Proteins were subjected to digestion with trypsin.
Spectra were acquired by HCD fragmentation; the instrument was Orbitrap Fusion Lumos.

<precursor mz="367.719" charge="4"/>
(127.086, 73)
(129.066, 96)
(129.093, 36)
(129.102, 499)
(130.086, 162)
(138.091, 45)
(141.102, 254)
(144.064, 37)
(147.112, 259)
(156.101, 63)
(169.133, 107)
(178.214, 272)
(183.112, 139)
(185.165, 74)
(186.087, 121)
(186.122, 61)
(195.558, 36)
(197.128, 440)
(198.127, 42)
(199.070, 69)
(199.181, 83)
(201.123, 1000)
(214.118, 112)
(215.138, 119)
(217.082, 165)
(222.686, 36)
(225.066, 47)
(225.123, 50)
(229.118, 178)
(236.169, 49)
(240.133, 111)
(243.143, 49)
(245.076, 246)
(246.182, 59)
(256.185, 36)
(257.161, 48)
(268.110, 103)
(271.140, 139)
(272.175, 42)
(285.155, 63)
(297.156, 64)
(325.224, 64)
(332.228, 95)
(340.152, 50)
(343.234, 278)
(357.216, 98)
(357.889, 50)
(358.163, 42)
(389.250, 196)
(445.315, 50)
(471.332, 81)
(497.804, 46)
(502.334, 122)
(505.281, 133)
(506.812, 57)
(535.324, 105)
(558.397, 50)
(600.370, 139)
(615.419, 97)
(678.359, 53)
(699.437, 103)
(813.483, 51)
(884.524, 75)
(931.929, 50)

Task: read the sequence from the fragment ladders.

The precursor ion at m/z 367.719 carries charge 4+, so its neutral mass is 1466.847 Da.

y series from the C-terminal end, starting value H2O + H+ (19.018):
y1 147.112: +128.094 = K
y2 246.182: +99.070 = V
y3 343.234: +97.052 = P
y4 471.332: +128.098 = K
y5 600.370: +129.038 = E
y6 699.437: +99.067 = V
y7 813.483: +114.046 = N
y8 884.524: +71.041 = A
Mass difference, last y ion to MH+: 583.33 = a stretch of undetermined residues

Reading, N- to C-terminus: [583.33 Da]ANVEKPVK (unresolved stretches are given as masses).

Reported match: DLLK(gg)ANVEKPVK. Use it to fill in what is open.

583.33 = DLLK(gg) (calculated 583.333)
Calculated mass 1466.846 Da; observed 1466.847 Da.

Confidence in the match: high
Peak labels: y1-H2O (129.102) | y1-NH3 (130.086) | y1 (147.112) | a2 (201.123) | b2 (229.118) | y4 2+ (236.169) | y2 (246.182) | int. ANV (285.155) | y3-H2O (325.224) | y3 (343.234) | int. VEK (357.216) | y4 (471.332) | y5 (600.370) | y6 (699.437) | y7 (813.483) | y8 (884.524)